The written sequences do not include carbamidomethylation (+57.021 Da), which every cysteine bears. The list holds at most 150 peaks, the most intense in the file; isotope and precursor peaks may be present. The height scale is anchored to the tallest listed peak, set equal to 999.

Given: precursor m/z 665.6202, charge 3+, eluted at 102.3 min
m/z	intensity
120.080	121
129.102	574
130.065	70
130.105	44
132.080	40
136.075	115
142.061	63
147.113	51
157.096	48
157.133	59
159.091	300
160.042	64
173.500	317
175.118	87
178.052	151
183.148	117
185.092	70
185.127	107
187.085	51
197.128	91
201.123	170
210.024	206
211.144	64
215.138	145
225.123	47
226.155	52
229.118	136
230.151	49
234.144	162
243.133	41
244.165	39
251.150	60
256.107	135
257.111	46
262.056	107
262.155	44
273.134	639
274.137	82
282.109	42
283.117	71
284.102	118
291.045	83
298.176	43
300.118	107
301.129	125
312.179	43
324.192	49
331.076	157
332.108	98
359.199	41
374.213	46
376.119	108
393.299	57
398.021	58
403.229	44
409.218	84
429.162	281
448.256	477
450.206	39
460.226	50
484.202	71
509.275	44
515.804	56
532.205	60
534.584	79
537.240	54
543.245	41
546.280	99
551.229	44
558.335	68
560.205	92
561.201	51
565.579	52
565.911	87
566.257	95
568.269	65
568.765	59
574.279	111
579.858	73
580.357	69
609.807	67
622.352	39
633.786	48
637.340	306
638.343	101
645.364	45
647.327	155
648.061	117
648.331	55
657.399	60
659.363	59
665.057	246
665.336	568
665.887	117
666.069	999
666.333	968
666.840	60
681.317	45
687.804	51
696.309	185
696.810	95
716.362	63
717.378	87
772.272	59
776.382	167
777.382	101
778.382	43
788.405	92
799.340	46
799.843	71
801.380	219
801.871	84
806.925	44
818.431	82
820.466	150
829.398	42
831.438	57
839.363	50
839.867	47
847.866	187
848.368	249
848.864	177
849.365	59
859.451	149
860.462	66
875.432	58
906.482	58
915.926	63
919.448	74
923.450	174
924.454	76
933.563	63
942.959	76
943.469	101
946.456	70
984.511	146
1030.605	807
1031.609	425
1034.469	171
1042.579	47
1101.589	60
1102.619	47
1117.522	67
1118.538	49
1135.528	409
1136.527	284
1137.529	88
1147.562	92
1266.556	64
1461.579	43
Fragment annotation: 147.113 is y1 +K | 234.144 is y2 +S | 551.229 is y5 +SDD | 776.382 is y7 +PK | 923.450 is y8 +F | 1135.528 is y10 +PD | 568.269 is y10²⁺ | 1266.556 is y11 +M | 633.786 is y11²⁺ | 799.340 is y14²⁺ +SDE | 847.866 is y15²⁺ +P | 565.579 is y15³⁺ | 301.129 is b2 +NW | 129.102 is y1-H2O | 1117.522 is y10-H2O | 839.363 is y15-NH3²⁺ | 283.117 is b2-H2O | 284.102 is b2-NH3 | 273.134 is a2 | 282.109 is internal PSD-H2O | 300.118 is internal PSD | 332.108 is internal SDE | 376.119 is internal DEM | 429.162 is internal PSDE | 543.245 is internal PKSDD | 560.205 is internal PSDEM | 120.080 is imm. F | 159.091 is imm. W | 130.105 is y1-H2O iso1 | 274.137 is a2 iso1 | 565.911 is y15³⁺ iso1 | 777.382 is y7 iso1 | 778.382 is y7 iso2 | 799.843 is y14²⁺ iso1 | 839.867 is y15-NH3²⁺ iso1 | 848.368 is y15²⁺ iso1 | 848.864 is y15²⁺ iso2 | 849.365 is y15²⁺ iso3 | 924.454 is y8 iso1 | 1136.527 is y10 iso1 | 1137.529 is y10 iso2
Best candidate: NWPSDEMPDFPKSDDSK
Match probability: 90%
Mods: none
Monoisotopic mass: 1993.8364 Da
Precursor error: +1.2 ppm
Share of listed intensity explained: 30%
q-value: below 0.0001
Protein: Rho GTPase-activating protein 1 (Arhgap1, Q5FWK3)
Protein positions: 32-48
Order not shown by the fragments: N1-W2, S4-E6, P8-D9, P11-K12, S13-D15
Likely co-fragmented peptide: LALDMEIHAYR (2+), giving 175.118 is y1 | 185.127 is b2 | 409.218 is y3 | 546.280 is y4 | 659.363 is y5 | 788.405 is y6 | 919.448 is y7 | 1034.469 is y8 | 1147.562 is y9

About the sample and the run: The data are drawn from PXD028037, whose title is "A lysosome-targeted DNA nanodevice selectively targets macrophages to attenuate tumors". This sample is of Mus musculus origin. Digested with trypsin. Data were collected with HCD fragmentation on Orbitrap Fusion Lumos.